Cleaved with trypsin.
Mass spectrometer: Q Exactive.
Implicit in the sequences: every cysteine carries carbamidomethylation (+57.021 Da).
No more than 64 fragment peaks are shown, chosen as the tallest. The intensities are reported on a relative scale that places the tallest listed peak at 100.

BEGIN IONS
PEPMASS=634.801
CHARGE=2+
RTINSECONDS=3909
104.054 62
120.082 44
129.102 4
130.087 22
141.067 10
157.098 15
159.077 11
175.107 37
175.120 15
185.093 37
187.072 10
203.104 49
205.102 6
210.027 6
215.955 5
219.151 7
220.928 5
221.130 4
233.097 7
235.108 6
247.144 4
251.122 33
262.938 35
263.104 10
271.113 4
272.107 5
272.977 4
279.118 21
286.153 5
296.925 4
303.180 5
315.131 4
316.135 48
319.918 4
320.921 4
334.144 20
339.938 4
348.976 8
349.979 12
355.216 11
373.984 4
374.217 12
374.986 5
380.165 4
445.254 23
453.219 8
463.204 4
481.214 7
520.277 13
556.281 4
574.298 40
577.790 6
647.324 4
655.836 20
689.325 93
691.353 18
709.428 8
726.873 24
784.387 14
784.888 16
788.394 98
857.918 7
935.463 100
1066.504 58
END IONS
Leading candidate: TTMFVDEAAQR
Confidence: 0.99
Modifications: none; Chemical formula: C53H85N15O19S; Bond coverage: 9 of 10; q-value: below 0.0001; Measured neutral mass: 1267.587 Da; Residues the ladder does not order: none
Ions assigned: Imm-M 104.05; Imm-F 120.08; a2+ 175.11; y1+ 175.12; b2-H2O+ 185.09; b2+ 203.10; TM-CO internal 205.10; FV-CO internal 219.15; TM internal 233.10; FV internal 247.14; MF-CO internal 251.12; MF internal 279.12; y2-NH3+ 286.15; y2+ 303.18; b3-H2O+ 316.14; b3+ 334.14; y3+ 374.22; TMF internal 380.17; y4+ 445.25; a4+ 453.22; b4-H2O+ 463.20; b4+ 481.21; y5-H2O+ 556.28; y5+ 574.30; y6+ 689.33; y7+ 788.39; y8+ 935.46; y9+ 1066.50